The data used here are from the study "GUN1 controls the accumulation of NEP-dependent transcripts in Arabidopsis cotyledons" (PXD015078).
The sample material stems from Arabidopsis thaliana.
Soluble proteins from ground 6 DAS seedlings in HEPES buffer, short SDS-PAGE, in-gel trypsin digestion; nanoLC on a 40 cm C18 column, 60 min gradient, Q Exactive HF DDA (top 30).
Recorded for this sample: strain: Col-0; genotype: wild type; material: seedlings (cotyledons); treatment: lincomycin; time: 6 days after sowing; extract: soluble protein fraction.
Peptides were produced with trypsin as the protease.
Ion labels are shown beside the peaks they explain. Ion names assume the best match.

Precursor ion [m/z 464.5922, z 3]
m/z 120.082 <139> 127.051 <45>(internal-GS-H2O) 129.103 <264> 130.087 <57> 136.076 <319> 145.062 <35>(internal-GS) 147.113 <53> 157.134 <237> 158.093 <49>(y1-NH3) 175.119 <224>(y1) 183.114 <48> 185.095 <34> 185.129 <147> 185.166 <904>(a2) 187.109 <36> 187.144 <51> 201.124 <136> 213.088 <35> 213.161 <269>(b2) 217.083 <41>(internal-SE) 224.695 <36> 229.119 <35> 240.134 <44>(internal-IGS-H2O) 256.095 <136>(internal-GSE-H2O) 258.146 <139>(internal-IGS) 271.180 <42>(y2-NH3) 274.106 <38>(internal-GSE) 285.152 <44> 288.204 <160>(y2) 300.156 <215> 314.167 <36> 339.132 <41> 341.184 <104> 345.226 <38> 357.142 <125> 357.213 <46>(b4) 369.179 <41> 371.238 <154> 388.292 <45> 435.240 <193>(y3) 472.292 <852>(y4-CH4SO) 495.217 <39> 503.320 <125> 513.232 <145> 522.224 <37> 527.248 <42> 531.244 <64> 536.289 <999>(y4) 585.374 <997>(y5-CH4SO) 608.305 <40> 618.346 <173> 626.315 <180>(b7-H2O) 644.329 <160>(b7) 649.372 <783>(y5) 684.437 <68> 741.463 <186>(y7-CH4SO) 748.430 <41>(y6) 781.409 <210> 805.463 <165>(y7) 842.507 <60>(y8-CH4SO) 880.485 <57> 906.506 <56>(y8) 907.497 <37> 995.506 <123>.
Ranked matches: {"VIGSETGVITM[+15.9949]LR": 0.99}
PTMs: oxidation on M11 | Chemical formula: C59H106N16O20S | Theoretical neutral mass: 1390.7490 Da | Mass error: +4.1 ppm | Bond coverage: 10 of 12 | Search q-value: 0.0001 | Measured neutral mass: 1390.755 Da